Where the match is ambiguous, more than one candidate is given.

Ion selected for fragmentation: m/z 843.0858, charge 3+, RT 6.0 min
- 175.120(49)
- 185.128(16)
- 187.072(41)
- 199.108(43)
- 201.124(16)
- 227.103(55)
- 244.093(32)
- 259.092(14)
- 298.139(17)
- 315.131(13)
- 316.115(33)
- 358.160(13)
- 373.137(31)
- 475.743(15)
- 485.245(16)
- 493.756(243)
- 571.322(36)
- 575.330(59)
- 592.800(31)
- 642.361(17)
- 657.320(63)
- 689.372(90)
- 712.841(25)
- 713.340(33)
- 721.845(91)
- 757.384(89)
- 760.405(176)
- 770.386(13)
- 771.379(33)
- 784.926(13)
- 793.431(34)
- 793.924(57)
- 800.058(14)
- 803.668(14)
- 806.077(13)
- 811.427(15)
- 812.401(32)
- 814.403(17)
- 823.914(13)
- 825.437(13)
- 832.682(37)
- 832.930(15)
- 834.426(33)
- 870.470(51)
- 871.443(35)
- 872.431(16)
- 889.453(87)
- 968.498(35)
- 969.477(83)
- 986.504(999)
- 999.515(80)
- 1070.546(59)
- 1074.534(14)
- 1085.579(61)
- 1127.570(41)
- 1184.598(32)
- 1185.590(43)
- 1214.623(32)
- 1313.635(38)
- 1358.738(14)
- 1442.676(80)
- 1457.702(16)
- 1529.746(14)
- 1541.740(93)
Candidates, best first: {"KKGQEADLEAGGEEVPEANGSAGKR": "near certain, 99%"}
Formula: C103H171N33O41
Monoisotopic mass: 2526.2310 Da
From protein: Cell growth-regulating nucleolar protein (LYAR, Q9NX58)
Position in protein: 224-248
Protein's organism: Homo sapiens
Order taken from the database: K1-E5, G20-K24
Fragment assignments:
m/z 175.120: y1
m/z 187.072: internal-AD
m/z 199.108: internal-PE-CO
m/z 227.103: internal-PE
m/z 244.093: internal-GGE
m/z 259.092: internal-EE
m/z 298.139: internal-PEA
m/z 315.131: internal-GQE
m/z 316.115: internal-EAD
m/z 358.160: internal-DLE
m/z 373.137: internal-GGEE
m/z 485.245: y10-NH3^2
m/z 493.756: y10^2
m/z 571.322: b5
m/z 575.330: y6
m/z 592.800: b12^2
m/z 642.361: b6
m/z 657.320: b13^2
m/z 689.372: y7
m/z 712.841: b14-H2O^2
m/z 713.340: b14-NH3^2
m/z 721.845: b14^2
m/z 757.384: b7
m/z 760.405: y8
m/z 771.379: b15^2
m/z 870.470: b8
m/z 871.443: y9-H2O
m/z 872.431: y9-NH3
m/z 889.453: y9
m/z 968.498: y10-H2O
m/z 969.477: y10-NH3
m/z 986.504: y10
m/z 999.515: b9
m/z 1070.546: b10
m/z 1085.579: y11
m/z 1127.570: b11
m/z 1184.598: b12
m/z 1214.623: y12
m/z 1313.635: b13
m/z 1442.676: b14
m/z 1457.702: y15
m/z 1541.740: b15

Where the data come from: Species: Homo sapiens. Digestion protease: trypsin. Tandem mass spectra were obtained by HCD.